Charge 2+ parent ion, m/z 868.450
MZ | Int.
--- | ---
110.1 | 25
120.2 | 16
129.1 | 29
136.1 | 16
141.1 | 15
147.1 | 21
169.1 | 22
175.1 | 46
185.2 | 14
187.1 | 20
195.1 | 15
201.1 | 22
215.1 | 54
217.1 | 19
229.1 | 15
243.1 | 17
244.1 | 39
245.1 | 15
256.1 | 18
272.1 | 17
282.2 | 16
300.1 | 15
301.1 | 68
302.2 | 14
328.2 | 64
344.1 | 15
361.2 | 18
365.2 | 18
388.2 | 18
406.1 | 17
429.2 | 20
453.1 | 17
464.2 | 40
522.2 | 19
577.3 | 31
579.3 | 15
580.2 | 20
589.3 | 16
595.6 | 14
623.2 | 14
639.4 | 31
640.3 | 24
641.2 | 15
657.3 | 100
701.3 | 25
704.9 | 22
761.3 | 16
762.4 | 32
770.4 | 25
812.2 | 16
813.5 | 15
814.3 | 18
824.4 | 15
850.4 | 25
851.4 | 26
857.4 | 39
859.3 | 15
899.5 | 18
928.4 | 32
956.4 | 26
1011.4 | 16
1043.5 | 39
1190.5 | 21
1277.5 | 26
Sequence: VDLMSFSGHK(cam)IYGPK
Estimated confidence: 70%
Other candidates: none of these - 30%
Observed mass: 1734.885 Da
Ions assigned:
  301.1 y(3)
  328.2 b(3)
  215.1 b(2)
  464.2 y(4)
  244.1 y(2)
  1043.5 y(9)
  762.4 y(6)
  577.3 y(5)
  639.4 y(11)^2
  129.1 y(1)-H2O
  956.4 y(8) or b(9)-H2O
  1277.5 y(11)
  110.1 immonium H
  704.9 y(12)^2
  147.1 y(1)
  1190.5 y(10)
  580.2 b(10)^2
  187.1 a(2)
  522.2 y(9)^2
  899.5 y(7)
  136.1 immonium Y
  761.3 y(13)^2
  120.2 immonium F
  300.1 a(3)
  859.3 precursor-H2O^2

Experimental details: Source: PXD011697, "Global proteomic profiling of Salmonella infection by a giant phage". The sample was prepared from Salmonella phage SPN3US. Conditions of this sample: material: cells; medium: M9CA medium with glucose. The peptides come from proteins digested with trypsin. The mass spectrometer used for acquisition was Orbitrap Fusion Lumos. The fragment scans are low resolution (about ±0.5 m/z).